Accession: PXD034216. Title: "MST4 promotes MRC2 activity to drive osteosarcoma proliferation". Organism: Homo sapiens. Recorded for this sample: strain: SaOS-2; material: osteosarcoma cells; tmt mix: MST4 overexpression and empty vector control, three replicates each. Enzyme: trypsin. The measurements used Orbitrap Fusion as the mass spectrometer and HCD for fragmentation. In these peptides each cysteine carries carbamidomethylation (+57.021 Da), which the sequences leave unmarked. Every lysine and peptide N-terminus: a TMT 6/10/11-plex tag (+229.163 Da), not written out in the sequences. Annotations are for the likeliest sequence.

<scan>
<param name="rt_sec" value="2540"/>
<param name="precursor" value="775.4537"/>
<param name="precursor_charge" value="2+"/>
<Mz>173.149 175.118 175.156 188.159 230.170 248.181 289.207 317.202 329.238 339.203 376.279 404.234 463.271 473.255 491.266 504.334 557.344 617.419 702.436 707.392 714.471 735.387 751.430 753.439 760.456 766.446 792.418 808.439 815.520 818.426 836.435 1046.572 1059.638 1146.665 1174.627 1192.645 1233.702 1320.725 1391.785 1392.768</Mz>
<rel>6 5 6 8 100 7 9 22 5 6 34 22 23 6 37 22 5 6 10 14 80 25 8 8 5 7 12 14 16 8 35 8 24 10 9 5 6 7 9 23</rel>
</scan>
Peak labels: 376.279 = y1 +K; 504.334 = y2 +Q; 617.419 = y3 +L; 714.471 = y4 +P; 815.520 = y5 +T; 1059.638 = y7 +PF; 1146.665 = y8 +S; 1233.702 = y9 +S; 317.202 = b1 +S; 404.234 = b2 +S; 491.266 = b3 +S; 735.387 = b5 +PF; 836.435 = b6 +T; 1046.572 = b8 +PL; 1174.627 = b9 +Q; 473.255 = b3-H2O; 818.426 = b6-H2O; 289.207 = a1; 463.271 = a3; 707.392 = a5; 808.439 = a6; 766.446 = parent-H2O^2; 339.203 = internal PLQ; 230.170 = tag ion
Leading candidate: SSSPFTPLQK (firm)
Calculated monoisotopic mass: 1548.8917 Da; Error: +0.7 ppm; Share of listed intensity explained: 81%; Bonds covered: 8 of 9; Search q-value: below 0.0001; Source protein: U3 small nucleolar RNA-associated protein 25 homolog (UTP25, Q68CQ4); Location: 271-280; Observed mass: 1548.893 Da; Order not shown by the fragments: P4-F5